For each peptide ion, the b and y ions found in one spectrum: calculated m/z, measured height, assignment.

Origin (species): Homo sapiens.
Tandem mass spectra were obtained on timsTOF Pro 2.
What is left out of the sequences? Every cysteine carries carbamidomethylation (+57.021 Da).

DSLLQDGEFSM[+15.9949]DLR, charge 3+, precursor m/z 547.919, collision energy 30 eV
288.203 869 y2
316.150 999 b3
392.687 765 y6++
403.230 679 y3
429.234 896 b4
543.232 418 y9++
550.265 787 y4
637.297 635 y5
672.320 532 b6
720.345 717 y12++
729.341 597 b7
784.366 576 y6
858.384 581 b8
970.430 673 y8
1085.457 500 y9

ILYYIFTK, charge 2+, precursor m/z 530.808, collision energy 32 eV
227.175 197 b2
248.160 477 y2
390.239 377 b3
395.229 402 y3
508.313 245 y4
553.302 348 b4
671.376 348 y5
834.440 999 y6
947.524 297 y7

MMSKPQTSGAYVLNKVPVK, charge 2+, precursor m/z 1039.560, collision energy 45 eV
343.234 599 y3
350.120 689 b3
575.268 593 b5
797.524 427 y7
804.374 730 b7
1059.656 999 y9
1281.597 400 b12

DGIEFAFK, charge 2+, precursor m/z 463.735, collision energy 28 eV
294.181 535 y2
365.218 929 y3
512.287 999 y4
641.329 688 y5
754.413 302 y6
811.435 430 y7

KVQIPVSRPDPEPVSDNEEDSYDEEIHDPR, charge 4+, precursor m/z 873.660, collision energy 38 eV
272.172 999 y2
469.313 551 b4
505.731 895 y8++
560.827 829 b10++
587.262 363 y9++
752.813 740 y12++
872.965 462 b16++
874.356 627 y14++
895.427 132 y7
929.987 504 b17++
1010.454 420 y8
1116.543 618 b20++
1173.517 448 y9

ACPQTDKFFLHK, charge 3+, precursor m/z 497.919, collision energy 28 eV
284.172 313 y2
397.256 274 y3
518.285 304 y8++
544.324 243 y4
548.250 260 b9++
582.314 230 y9++
630.840 999 y10++
673.261 182 b6
691.393 159 y5
710.856 280 y11++
819.488 269 y6
934.515 196 y7
1035.562 169 y8
1095.493 170 b9

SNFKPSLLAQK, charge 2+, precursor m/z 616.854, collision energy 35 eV
275.171 275 y2
346.208 126 y3
459.293 431 y4
477.246 362 b4
572.377 265 y5
574.298 344 b5
659.409 321 y6
661.330 393 b6
756.461 999 y7
774.414 226 b7
884.556 216 y8
887.499 59 b8
958.536 187 b9
1031.625 244 y9
1086.594 229 b10

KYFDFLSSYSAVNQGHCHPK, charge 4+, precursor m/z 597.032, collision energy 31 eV
244.166 149 y2
292.166 116 b2
339.661 147 y5++
368.171 134 y6++
381.224 82 y3
407.710 135 b6++
432.201 132 y7++
439.234 155 b3
451.226 105 b7++
489.222 148 y8++
494.742 128 b8++
538.756 109 y9++
541.255 180 y4
554.261 141 b4
574.275 136 y10++
576.274 101 b9++
617.791 750 y11++
619.790 139 b10++
678.314 98 y5
699.323 388 y12++
701.329 999 b5
735.336 153 y6
742.839 263 y13++
786.355 353 y14++
814.413 258 b6
863.394 89 y7
901.445 97 b7
973.944 89 y17++
977.437 251 y8
988.477 100 b8
1076.505 125 y9
1147.542 70 y10

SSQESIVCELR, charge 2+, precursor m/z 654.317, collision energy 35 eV
288.203 313 y2
303.130 162 b3
417.246 744 y3
432.173 648 b4
519.205 193 b5
577.276 579 y4
632.289 200 b6
676.345 826 y5
731.357 120 b7
789.429 457 y6
876.461 999 y7
891.388 144 b8
1005.503 320 y8
1020.430 146 b9
1133.562 548 y9

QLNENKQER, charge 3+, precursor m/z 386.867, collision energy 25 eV
304.162 500 y2
432.220 779 y3
459.225 873 y7++
515.767 66 y8++
560.315 999 y4
674.358 708 y5
727.373 351 b6
803.401 680 y6
855.432 445 b7
917.444 351 y7

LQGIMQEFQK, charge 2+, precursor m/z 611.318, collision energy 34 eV
242.150 225 b2
299.171 443 b3
412.255 312 b4
422.240 223 y3
543.296 364 b5
551.282 999 y4
679.341 369 y5
810.381 451 y6
923.466 302 y7
947.466 305 b8
980.487 538 y8
1108.546 192 y9

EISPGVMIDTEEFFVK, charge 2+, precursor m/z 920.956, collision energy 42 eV
484.240 999 b5
669.361 627 y5
714.349 607 b7
899.451 170 y7
1014.478 588 y8
1511.745 614 y13

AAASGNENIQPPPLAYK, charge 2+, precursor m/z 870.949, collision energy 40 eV
310.176 110 y2
381.213 139 y3
472.215 246 b6
494.297 72 y4
591.350 103 y5
601.258 82 b7
688.403 108 y6
715.301 145 b8
785.456 999 y7
828.385 184 b9
913.514 210 y8
956.443 74 b10
1026.598 119 y9
1053.496 71 b11
1140.641 27 y10
1150.549 81 b12
1269.684 39 y11
1360.686 35 b14